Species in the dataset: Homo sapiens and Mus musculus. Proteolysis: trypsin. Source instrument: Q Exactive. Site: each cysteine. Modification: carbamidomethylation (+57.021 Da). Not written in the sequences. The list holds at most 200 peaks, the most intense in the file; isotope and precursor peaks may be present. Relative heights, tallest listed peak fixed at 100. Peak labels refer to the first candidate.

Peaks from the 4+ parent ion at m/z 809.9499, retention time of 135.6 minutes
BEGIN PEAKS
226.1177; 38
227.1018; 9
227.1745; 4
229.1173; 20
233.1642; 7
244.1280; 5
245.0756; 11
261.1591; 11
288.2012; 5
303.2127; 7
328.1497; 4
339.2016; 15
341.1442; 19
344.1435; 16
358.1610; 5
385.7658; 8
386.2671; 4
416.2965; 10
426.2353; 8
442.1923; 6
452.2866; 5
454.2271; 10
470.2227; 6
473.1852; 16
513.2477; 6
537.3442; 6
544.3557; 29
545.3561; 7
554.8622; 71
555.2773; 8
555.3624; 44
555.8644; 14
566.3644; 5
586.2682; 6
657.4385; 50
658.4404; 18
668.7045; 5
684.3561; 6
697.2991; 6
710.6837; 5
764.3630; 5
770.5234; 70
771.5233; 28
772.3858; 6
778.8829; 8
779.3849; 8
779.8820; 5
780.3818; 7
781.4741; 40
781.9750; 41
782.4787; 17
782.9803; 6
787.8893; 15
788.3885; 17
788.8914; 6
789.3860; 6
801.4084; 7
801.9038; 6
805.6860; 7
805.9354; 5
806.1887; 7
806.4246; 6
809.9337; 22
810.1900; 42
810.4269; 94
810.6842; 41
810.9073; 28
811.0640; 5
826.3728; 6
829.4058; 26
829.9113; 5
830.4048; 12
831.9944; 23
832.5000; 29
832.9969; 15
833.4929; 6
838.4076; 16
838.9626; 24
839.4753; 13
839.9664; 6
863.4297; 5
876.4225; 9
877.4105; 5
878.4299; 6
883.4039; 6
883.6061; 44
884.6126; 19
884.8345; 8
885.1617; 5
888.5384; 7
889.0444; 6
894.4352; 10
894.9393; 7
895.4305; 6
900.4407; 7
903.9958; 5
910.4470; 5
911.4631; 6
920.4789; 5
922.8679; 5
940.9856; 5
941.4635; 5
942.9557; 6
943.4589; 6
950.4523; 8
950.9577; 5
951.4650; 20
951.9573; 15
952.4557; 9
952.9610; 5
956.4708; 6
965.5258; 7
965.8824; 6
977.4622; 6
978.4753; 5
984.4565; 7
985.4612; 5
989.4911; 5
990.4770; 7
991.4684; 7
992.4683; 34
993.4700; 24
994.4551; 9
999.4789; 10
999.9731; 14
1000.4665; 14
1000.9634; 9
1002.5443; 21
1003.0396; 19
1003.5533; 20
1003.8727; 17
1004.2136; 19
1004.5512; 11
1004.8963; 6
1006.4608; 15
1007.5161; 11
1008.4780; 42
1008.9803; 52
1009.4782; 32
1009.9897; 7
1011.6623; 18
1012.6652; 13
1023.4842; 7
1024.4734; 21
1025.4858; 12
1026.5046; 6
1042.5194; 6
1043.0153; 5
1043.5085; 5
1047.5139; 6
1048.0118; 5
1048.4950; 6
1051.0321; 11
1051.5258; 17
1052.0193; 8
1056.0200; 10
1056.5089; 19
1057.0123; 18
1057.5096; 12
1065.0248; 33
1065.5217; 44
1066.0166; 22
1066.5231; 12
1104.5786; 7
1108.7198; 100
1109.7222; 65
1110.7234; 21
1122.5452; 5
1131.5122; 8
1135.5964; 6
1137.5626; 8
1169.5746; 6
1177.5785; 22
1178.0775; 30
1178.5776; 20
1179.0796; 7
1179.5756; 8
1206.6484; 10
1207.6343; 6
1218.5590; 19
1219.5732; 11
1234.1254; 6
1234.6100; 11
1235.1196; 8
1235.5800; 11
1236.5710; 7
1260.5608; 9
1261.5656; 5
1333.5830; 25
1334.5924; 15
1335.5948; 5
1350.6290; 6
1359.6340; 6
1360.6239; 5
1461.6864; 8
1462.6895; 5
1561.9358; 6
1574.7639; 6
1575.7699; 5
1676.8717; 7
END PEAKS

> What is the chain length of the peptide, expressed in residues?
Residues: 27.

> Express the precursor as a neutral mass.
Neutral mass = 4 × (m/z − 1.00728) = 3235.770 Da.

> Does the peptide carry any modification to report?
No modifications to list.

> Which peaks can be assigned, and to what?
y2 +KR 303.2127
y3 +L 416.2965
y4 +Q 544.3557
y5 +L 657.4385
y6 +L 770.5234
y6 2+ 385.7658
y7 +I 883.6061
y8 +Q 1011.6623
y9 +P 1108.7198
y9 2+ 554.8622
y13 1561.9358
y13 2+ 781.4741
y14 2+ +T 831.9944
y15 2+ +I 888.5384
b2 +DL 229.1173
b3 +D 344.1435
b4 +E 473.1852
b5 +L 586.2682
b7 +SR 829.4058
b8 +Y 992.4683
b10 +PE 1218.5590
b11 +D 1333.5830
b12 +K 1461.6864
b13 +I 1574.7639
b13 2+ 787.8893
b14 2+ +T 838.4076
b16 2+ +PE 951.4650
b17 2+ +N 1008.4780
b18 2+ +L 1065.0248
b20 2+ +PQ 1177.5785
b21 2+ +I 1234.1254
b13-H2O 2+ 778.8829
b15-NH3 2+ 878.4299
b16-NH3 2+ 942.9557
b17-H2O 2+ 999.4789
b17-NH3 2+ 999.9731
b18-H2O 2+ 1056.0200
b18-NH3 2+ 1056.5089
a7 801.4084
prec-NH3 4+ 805.6860
int PQ 226.1177
int PE 227.1018
int IL 227.1745
int DK 244.1280
int DE 245.0756
int TPE 328.1497
int LPQ 339.2016
int PEN 341.1442
int LDE 358.1610
int TPEN 442.1923
int LPQI 452.2866
int PENL 454.2271
int PEDK 470.2227
int PEDKIT 684.3561
y6 2+ M+1 386.2671
y4 M+1 545.3561
y9 2+ M+1 555.3624
y9 2+ M+2 555.8644
y5 M+1 658.4404
y6 M+1 771.5233
b13-H2O 2+ M+1 779.3849
b13-H2O 2+ M+2 779.8820
b13-H2O 2+ M+3 780.3818
y13 2+ M+1 781.9750
y13 2+ M+2 782.4787
y13 2+ M+3 782.9803
b13 2+ M+1 788.3885
b13 2+ M+2 788.8914
b13 2+ M+3 789.3860
prec-NH3 4+ M+1 805.9354
prec-NH3 4+ M+2 806.1887
b7 M+1 830.4048
y14 2+ M+1 832.5000
y14 2+ M+2 832.9969
y14 2+ M+3 833.4929
y7 M+1 884.6126
y15 2+ M+1 889.0444
b16-NH3 2+ M+1 943.4589
b8 M+1 993.4700
b17-NH3 2+ M+1 1000.4665
b17-NH3 2+ M+2 1000.9634
b17 2+ M+1 1008.9803
b17 2+ M+2 1009.4782
y8 M+1 1012.6652
b18-NH3 2+ M+1 1057.0123
b18-NH3 2+ M+2 1057.5096
b18 2+ M+1 1065.5217
b18 2+ M+2 1066.0166
b18 2+ M+3 1066.5231
y9 M+1 1109.7222
y9 M+2 1110.7234
b20 2+ M+1 1178.0775
b20 2+ M+2 1178.5776
b20 2+ M+3 1179.0796
b11 M+1 1334.5924
b11 M+2 1335.5948
b12 M+1 1462.6895
b13 M+1 1575.7699

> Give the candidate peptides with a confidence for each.
DLDELSRYPEDKITPENLPQILLQLKR (90%)